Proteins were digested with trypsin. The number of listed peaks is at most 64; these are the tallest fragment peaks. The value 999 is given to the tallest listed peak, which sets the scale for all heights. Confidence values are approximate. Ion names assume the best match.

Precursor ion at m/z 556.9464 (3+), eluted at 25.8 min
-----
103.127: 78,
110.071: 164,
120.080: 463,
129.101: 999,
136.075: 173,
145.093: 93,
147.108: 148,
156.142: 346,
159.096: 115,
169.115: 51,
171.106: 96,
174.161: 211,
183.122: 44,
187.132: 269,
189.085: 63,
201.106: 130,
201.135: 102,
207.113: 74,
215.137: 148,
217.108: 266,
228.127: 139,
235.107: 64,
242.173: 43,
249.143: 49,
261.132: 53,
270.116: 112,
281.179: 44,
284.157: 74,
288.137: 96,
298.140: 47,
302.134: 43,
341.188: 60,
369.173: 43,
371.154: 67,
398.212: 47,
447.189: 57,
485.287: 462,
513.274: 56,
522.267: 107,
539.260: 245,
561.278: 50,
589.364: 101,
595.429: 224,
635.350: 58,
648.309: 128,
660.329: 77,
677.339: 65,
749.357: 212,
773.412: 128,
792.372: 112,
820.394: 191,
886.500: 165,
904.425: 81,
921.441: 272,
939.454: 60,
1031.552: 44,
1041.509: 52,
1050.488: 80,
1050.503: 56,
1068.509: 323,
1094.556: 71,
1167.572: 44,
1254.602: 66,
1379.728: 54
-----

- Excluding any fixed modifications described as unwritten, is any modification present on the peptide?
  Nope.

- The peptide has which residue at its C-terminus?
  Lysine [K].

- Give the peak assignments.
  y1-H2O (129.101), Imm-F (120.080), y9 (1068.509), y8 (921.441), y6 (749.357), y7 (820.394), Imm-Y (136.075), Imm-H (110.071), b2 (215.137), y5 (648.309), y11 (1254.602), y9-H2O (1050.503), y4 (561.278), y3 (398.212), y10 (1167.572), TAE internal (302.134)

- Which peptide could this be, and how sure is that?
  ITAESVFTATSYNHK - confident, 99%

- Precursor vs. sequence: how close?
  Calc. m/z 556.9458, error +1.1 ppm.

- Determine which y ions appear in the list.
  y3, y4, y5, y6, y7, y8, y9, y10 and y11.

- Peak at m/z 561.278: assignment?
  Ion y4 is the peak at m/z 561.278: the last 4 residues (YNHK), charge 1+.